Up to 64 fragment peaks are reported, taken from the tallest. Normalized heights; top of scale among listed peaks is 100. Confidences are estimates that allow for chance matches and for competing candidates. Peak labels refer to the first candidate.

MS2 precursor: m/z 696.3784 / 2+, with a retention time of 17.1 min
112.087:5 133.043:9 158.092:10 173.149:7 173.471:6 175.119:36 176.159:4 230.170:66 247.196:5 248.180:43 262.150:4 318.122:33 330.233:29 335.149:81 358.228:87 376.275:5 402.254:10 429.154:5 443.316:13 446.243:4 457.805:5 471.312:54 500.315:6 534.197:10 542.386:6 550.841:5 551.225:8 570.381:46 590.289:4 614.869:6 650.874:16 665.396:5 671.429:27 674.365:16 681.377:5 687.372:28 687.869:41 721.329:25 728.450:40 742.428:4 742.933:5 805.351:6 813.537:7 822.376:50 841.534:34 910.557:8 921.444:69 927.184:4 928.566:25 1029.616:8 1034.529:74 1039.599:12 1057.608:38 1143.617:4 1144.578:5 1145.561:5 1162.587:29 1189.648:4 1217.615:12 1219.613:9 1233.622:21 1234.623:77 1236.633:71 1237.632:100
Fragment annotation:
112.087 → imm R-NH3
133.043 → imm C(cam)
158.092 → y1-NH3
175.119 → y1
230.170 → intact tag
318.122 → y2-NH3
330.233 → a1
335.149 → y2
358.228 → b1
443.316 → a2
471.312 → b2
534.197 → y4-NH3
542.386 → a3
551.225 → y4
570.381 → b3
671.429 → b4
687.372 → p-H2O^2+
687.869 → p-NH3^2+
721.329 → y6
728.450 → b5
805.351 → y7-NH3
813.537 → a6
822.376 → y7
841.534 → b6
910.557 → b7-H2O
921.444 → y8
928.566 → b7
1029.616 → a8
1034.529 → y9
1039.599 → b8-H2O
1057.608 → b8
Rank 1: [TMT6plex]-QIVTGLSEC[Carbamidomethyl]R
Match confidence: 0.99
Formula: C55[13C]4H103N16[15N]O19S; Calculated monoisotopic mass: 1390.7441 Da; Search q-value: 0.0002

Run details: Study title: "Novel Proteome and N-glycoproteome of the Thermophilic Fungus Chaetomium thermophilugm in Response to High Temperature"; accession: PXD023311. Origin (species): Thermochaetoides thermophila. Sample details: strain: CGMCC 3.17990; material: mycelium; medium: CCM medium; time: 3 days growth; temperature: 30, 50 and 55 °C mixed in one TMT set; fraction: 9. The peptides result from digestion with trypsin. Instrument = Q Exactive Plus; fragmentation = HCD.